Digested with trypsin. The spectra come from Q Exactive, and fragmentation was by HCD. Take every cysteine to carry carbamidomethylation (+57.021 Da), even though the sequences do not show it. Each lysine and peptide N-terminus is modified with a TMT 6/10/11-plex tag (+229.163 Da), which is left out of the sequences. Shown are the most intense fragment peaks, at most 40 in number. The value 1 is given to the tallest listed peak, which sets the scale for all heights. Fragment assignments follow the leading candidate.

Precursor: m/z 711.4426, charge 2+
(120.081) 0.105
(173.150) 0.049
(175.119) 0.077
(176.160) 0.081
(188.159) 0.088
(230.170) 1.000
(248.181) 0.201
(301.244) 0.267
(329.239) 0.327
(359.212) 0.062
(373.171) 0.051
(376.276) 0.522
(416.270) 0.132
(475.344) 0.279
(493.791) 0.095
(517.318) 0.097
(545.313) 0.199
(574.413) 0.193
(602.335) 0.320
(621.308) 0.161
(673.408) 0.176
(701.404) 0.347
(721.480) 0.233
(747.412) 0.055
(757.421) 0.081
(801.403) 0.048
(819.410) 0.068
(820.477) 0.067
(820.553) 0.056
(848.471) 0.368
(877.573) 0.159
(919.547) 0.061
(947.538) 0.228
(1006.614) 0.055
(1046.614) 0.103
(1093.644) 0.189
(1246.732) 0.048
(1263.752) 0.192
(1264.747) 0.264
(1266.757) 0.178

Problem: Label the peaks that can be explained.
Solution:
120.081 → imm. F
230.170 → whole tag
301.244 → a1
329.239 → b1
373.171 → SEGV internal
376.276 → y1
416.270 → b2
475.344 → y2
517.318 → a3
545.313 → b3
574.413 → y3
602.335 → b4
673.408 → a5
701.404 → b5
721.480 → y4
820.477 → a6
820.553 → y5
848.471 → b6
877.573 → y6
919.547 → a7
947.538 → b7
1006.614 → y7
1046.614 → b8
1093.644 → y8

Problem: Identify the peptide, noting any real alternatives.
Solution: VSEGVFVVK (99%)

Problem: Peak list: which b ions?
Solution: b1, b2, b3, b4, b5, b6, b7 and b8.